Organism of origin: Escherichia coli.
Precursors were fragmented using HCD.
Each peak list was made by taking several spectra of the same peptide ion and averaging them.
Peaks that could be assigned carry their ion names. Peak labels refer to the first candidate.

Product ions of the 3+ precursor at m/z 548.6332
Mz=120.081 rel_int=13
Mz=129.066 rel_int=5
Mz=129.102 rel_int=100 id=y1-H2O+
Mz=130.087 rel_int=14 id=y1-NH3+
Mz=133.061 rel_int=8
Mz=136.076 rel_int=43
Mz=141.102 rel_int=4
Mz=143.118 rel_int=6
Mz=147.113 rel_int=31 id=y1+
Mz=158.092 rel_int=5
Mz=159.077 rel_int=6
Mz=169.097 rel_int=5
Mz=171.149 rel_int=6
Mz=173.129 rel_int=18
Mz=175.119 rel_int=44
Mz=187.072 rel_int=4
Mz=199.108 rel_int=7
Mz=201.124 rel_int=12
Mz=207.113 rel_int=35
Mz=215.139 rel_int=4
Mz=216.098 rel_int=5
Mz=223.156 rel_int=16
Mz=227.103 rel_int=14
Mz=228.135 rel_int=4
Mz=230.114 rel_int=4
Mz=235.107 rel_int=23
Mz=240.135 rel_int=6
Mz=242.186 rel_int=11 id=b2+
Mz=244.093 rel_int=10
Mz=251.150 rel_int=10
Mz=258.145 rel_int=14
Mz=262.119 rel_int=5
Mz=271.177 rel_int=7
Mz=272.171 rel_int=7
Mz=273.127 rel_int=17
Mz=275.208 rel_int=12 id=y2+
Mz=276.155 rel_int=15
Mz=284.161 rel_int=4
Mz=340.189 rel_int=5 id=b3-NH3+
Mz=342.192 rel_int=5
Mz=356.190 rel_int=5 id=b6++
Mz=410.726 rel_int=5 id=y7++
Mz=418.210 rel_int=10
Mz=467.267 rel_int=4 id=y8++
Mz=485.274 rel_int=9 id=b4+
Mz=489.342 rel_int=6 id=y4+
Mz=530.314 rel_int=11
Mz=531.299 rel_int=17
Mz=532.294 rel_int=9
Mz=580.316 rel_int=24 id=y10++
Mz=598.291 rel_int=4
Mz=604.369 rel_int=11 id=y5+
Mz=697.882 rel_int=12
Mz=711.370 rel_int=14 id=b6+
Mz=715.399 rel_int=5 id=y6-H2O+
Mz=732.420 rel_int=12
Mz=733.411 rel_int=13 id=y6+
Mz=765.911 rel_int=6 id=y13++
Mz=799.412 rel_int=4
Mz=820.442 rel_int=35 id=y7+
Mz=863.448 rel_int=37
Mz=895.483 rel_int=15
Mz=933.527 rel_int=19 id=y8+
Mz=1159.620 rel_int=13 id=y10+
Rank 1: LKN(+0.98)QPELSEDTIKK 0.99
Elemental formula: C71H122N18O26; Monoisotopic mass: 1642.8778 Da; Matched intensity: 40%; Bond coverage: 10 of 13; Stretches of unproven order: N3-Q4, P5-E6, T11-I12